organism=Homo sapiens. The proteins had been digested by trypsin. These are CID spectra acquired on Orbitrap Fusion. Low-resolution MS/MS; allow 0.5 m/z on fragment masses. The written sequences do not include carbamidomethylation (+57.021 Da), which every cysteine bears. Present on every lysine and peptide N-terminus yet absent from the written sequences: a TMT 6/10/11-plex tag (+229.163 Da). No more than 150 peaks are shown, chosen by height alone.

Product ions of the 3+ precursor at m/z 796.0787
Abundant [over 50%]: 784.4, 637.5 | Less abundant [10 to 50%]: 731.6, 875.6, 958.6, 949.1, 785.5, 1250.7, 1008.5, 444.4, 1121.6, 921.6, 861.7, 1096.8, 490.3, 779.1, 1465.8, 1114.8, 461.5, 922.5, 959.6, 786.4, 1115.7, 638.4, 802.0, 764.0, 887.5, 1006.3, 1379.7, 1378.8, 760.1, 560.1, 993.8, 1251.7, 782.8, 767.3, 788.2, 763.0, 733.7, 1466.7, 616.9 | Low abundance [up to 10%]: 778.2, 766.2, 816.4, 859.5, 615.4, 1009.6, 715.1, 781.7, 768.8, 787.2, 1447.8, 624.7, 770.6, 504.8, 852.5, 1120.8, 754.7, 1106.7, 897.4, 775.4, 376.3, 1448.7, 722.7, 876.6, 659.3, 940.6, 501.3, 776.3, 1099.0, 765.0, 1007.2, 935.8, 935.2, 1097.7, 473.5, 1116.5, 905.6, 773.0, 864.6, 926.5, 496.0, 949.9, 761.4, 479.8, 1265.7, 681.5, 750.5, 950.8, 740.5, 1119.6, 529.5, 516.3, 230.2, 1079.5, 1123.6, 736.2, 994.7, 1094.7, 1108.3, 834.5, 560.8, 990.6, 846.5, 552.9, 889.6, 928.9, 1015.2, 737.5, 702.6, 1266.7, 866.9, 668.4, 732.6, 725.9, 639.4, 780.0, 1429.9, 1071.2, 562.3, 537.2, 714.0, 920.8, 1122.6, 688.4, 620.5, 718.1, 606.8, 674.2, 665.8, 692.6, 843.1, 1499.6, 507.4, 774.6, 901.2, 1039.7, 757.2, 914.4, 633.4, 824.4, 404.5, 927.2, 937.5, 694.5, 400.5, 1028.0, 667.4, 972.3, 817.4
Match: GTLNSNAAYEQSHFFNK
ID confidence: very high, 99%
Modified residues: only the fixed ones
Formula: C101[13C]8H162N26[15N]2O32
Theoretical neutral mass: 2385.2119 Da
Precursor mass error: +1.0 ppm
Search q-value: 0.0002
Protein: Ligand-dependent nuclear receptor-interacting factor 1 (LRIF1, Q5T3J3)
Measured neutral mass: 2385.214 Da
Residues whose order the peaks leave open: G1-L3, S5-N6
Labelled peaks:
| m/z | ion |
|---|---|
| 376.3 | y1+ |
| 444.4 | b7++ |
| 461.5 | y5++ |
| 490.3 | y2+ |
| 501.3 | b3+ |
| 615.4 | b4+ |
| 616.9 | b10-H2O++ |
| 633.4 | y8++ |
| 637.5 | y3+ |
| 638.4 | y3+ M+1 |
| 715.1 | y9++ |
| 733.7 | b12++ |
| 750.5 | y10++ |
| 784.4 | y4+ |
| 785.5 | y4+ M+1 |
| 802.0 | b13++ |
| 816.4 | b6+ |
| 817.4 | b6+ M+1 |
| 859.5 | a7+ |
| 875.6 | b14++ |
| 887.5 | b7+ |
| 921.6 | y5+ |
| 922.5 | y5+ M+1 |
| 949.1 | b15++ |
| 958.6 | b8+ |
| 959.6 | b8+ M+1 |
| 990.6 | y6-H2O+ |
| 1006.3 | b16++ |
| 1008.5 | y6+ |
| 1009.6 | y6+ M+1 |
| 1121.6 | b9+ |
| 1122.6 | b9+ M+1 |
| 1250.7 | b10+ |
| 1251.7 | b10+ M+1 |
| 1265.7 | y8+ |
| 1266.7 | y8+ M+1 |
| 1378.8 | b11+ |
| 1379.7 | b11+ M+1 |
| 1447.8 | b12-H2O+ |
| 1465.8 | b12+ |
| 1466.7 | b12+ M+1 |